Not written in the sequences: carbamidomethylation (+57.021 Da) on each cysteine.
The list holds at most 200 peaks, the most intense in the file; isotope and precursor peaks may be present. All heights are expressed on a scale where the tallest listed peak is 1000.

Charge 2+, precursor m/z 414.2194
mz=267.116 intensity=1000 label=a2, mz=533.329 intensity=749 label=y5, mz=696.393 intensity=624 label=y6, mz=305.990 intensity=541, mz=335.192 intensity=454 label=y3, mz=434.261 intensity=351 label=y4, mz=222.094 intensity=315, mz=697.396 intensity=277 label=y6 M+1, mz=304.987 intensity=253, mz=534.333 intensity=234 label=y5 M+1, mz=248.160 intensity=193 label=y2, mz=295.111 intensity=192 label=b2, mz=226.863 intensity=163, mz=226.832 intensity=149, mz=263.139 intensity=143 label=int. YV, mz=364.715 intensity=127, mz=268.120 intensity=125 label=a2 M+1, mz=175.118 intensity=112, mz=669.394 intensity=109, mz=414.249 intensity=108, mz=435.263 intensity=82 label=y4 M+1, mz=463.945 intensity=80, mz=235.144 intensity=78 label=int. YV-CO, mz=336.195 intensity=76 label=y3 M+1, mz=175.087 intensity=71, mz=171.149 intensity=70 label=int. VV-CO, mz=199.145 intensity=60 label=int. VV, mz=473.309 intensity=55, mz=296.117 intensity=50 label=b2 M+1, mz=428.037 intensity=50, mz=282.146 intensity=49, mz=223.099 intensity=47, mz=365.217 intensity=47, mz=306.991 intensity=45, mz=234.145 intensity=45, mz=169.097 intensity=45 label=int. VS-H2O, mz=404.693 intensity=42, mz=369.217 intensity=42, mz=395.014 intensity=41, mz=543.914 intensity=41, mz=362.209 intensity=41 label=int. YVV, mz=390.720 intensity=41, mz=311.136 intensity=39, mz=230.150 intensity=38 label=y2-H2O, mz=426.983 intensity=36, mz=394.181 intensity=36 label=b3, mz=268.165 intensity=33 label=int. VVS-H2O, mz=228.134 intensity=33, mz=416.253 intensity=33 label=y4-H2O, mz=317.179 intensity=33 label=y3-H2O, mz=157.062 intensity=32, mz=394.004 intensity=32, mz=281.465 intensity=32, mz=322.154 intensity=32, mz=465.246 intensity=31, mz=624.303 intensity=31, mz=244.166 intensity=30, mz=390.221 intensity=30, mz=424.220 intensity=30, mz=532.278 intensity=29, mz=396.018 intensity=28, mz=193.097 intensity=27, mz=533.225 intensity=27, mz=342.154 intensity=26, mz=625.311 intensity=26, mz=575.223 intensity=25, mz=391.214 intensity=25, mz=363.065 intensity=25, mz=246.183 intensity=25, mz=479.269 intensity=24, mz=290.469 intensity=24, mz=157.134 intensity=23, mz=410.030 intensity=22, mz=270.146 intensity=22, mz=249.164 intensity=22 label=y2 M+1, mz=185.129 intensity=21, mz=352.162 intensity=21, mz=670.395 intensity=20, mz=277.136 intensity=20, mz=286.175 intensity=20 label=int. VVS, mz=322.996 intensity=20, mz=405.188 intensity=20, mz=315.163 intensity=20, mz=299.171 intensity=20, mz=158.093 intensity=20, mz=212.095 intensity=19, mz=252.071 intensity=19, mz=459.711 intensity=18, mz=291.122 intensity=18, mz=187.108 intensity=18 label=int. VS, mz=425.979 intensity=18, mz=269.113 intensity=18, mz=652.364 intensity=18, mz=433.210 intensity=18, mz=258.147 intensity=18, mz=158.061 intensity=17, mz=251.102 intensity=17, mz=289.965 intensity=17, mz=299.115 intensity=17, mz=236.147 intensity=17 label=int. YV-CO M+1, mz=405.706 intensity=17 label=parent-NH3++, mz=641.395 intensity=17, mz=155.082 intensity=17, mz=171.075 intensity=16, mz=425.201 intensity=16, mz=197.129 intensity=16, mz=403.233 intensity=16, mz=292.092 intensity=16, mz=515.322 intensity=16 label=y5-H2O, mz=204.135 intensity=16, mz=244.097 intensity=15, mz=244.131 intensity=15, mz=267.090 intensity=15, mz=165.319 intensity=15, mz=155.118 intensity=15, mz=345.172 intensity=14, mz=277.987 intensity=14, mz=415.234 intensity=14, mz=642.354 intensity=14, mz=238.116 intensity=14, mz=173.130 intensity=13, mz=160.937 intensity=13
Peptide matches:
  MYVVSTK [99%]
Modifications: none
Formula: C37H62N8O11S
Theoretical neutral mass: 826.4259 Da
Mass error: -2.0 ppm
Share of listed intensity explained: 56%
Cleavages seen: 5 of 6
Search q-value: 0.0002
Species: Escherichia coli
Residues whose order the peaks leave open: T6-K7

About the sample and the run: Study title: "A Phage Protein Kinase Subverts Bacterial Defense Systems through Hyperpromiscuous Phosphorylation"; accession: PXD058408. Sample species: Escherichia coli. Sample details: material: cells. The sample was digested using trypsin. MS2 fragmentation method: HCD.